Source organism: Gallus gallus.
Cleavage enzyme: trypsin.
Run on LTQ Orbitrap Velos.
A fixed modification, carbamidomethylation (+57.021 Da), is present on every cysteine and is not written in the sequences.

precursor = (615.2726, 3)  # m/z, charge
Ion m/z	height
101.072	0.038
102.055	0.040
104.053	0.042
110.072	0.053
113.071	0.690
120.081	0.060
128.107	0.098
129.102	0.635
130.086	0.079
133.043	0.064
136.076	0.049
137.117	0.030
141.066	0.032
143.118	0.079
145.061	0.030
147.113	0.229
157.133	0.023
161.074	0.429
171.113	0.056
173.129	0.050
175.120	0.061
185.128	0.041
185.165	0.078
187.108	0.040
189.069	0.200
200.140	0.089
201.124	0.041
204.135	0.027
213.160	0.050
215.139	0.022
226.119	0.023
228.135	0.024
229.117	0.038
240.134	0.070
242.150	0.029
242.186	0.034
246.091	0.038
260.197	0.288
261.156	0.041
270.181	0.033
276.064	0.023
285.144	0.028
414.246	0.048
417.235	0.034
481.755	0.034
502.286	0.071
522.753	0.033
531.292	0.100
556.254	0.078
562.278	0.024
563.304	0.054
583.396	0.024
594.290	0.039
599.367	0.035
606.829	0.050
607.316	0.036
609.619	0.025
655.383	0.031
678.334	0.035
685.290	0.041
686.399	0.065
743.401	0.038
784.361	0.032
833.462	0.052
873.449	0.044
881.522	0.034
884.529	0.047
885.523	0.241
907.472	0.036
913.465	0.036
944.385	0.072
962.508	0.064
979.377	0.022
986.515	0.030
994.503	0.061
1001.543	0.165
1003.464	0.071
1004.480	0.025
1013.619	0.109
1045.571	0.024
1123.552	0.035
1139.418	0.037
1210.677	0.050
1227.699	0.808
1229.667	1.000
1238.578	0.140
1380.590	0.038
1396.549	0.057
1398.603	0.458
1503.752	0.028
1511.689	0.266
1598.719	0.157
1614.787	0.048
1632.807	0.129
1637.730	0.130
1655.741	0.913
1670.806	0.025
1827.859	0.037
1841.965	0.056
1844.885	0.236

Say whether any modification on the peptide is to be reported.
None.

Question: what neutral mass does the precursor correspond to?
That works out to 1842.796 Da: (m/z − 1.00728) × 3.

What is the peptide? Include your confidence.
GMGSLCDESTKDSTDIK
P(correct): 99%

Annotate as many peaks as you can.
imm. E (102.055) | imm. M (104.053) | y1-H2O (129.102) | y1-NH3 (130.086) | imm. C(cam) (133.043) | y1 (147.113) | a2 (161.074) | b2 (189.069) | y2-H2O (242.186) | b3 (246.091) | y2 (260.197) | y10^2 (562.278) | y5 (563.304) | y6 (678.334) | y8 (907.472) | y9 (994.503) | y10 (1123.552) | y11 (1238.578) | y12-H2O (1380.590) | y12 (1398.603) | y13 (1511.689) | y14 (1598.719) | y15-H2O (1637.730) | y15 (1655.741)